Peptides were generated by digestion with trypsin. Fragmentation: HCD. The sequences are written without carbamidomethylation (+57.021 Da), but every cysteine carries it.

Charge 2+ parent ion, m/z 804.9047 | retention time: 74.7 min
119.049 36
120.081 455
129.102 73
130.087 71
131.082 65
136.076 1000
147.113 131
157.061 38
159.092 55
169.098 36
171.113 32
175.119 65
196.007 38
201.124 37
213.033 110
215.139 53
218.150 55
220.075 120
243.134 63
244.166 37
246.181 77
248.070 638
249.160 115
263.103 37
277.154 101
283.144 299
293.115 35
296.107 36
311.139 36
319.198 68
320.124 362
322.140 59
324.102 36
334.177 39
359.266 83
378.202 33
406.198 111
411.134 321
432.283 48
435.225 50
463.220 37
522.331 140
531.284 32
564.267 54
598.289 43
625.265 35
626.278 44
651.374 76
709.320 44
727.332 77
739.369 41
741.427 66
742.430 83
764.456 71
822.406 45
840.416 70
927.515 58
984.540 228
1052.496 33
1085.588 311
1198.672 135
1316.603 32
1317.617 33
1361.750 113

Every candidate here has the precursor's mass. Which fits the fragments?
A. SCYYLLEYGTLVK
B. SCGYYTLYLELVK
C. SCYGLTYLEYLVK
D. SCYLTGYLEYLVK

(D)
Matched b and y ions stand at 7 for A, 6 for B, 11 for C and 13 for D.

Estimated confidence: firm
Peaks accounted for:
129.10 y1-H2O
130.09 y1-NH3
136.08 imm. Y
147.11 y1
215.14 internal-LT
220.08 a2
243.13 internal-LE
246.18 y2
248.07 b2
249.16 internal-YL-CO
277.15 internal-YL
293.12 internal-EY
296.11 internal-CY-CO
322.14 internal-TGY
324.10 internal-CY
334.18 internal-GYL
359.27 y3
378.20 internal-YLT
406.20 internal-YLE
411.13 b3
435.23 internal-YLTG
463.22 internal-GYLE
522.33 y4
625.27 b5
651.37 y5
764.46 y6
927.52 y7
984.54 y8
1085.59 y9
1198.67 y10